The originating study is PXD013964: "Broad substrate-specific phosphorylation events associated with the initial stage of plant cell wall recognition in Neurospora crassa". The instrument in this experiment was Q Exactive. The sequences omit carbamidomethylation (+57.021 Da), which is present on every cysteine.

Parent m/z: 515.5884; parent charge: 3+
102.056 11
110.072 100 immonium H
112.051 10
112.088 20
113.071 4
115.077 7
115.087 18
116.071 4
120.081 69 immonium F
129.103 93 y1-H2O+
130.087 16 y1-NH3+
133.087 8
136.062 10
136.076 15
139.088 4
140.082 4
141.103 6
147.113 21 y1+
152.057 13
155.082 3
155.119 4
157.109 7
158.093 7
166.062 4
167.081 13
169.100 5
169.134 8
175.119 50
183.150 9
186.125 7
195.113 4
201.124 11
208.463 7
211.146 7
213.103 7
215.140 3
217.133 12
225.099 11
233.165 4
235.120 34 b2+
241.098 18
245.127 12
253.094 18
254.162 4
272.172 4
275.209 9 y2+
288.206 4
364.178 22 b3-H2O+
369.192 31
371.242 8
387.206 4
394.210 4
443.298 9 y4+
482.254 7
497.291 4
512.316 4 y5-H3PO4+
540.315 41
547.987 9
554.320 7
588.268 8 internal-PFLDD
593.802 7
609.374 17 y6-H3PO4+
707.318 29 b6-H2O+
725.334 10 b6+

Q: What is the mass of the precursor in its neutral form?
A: The expression (m/z − 1.00728) × 3 evaluates to 1543.743 Da.

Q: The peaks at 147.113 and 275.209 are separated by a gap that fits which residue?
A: The gap amounts to 128.096; the matching residue is lysine (K) at residue mass 128.095.

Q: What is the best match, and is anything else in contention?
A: HPFLDDLPS[Phospho]PAKK
How sure: secure

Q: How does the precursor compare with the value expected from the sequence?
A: Calc. m/z 515.5885, error -0.1 ppm.

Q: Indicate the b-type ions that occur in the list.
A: b2 and b6.